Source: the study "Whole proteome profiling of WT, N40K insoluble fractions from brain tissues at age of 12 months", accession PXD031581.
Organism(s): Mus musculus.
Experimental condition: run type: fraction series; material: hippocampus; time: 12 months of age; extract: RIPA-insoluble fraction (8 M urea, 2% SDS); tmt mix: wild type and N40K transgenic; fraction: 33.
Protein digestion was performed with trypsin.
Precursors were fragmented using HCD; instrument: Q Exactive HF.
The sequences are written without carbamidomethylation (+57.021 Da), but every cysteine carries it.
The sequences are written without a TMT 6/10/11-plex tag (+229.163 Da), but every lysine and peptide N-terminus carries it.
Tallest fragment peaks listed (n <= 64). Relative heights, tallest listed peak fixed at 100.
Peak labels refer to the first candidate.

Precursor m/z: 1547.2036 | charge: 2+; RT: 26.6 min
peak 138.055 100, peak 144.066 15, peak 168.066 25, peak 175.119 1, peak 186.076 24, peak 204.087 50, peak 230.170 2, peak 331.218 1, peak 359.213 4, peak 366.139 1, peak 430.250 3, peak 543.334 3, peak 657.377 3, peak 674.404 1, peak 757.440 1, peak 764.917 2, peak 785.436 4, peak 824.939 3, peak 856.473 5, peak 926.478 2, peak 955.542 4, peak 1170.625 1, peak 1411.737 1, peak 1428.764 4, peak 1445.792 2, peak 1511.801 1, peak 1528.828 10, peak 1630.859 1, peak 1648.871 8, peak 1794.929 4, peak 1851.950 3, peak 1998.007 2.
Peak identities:
* 175.12 = y1
* 359.21 = b1
* 430.25 = b2
* 543.33 = b3
* 657.38 = b4
* 785.44 = b5
* 856.47 = b6
* 955.54 = b7
* 1170.63 = b9
* 331.22 = a1
* 757.44 = a5
* 138.06 = HexNAc fragment
* 144.07 = HexNAc fragment
* 168.07 = HexNAc-2H2O
* 186.08 = HexNAc-H2O
* 204.09 = HexNAc
* 366.14 = HexHexNAc
* 824.94 = Y1++
* 926.48 = Y2++
* 1445.79 = Y0
* 1648.87 = Y1
* 1794.93 = Y1+Fuc
* 1851.95 = Y2
* 1998.01 = Y2+Fuc
* 230.17 = tag ion
First choice: EALNQAVN(+1647.61)TTR
Estimated probability: 90%
Runners-up: nothing close
Modifications: an N-glycan of composition HexNAc5Hex3Fuc1 on N8 | Chemical formula: C121[13C]4H210N23[15N]O65 | Mass error: -1.4 ppm | Explained intensity: 93% | Observed mass: 3092.393 Da | Order not fixed by the main ion series: N8-T9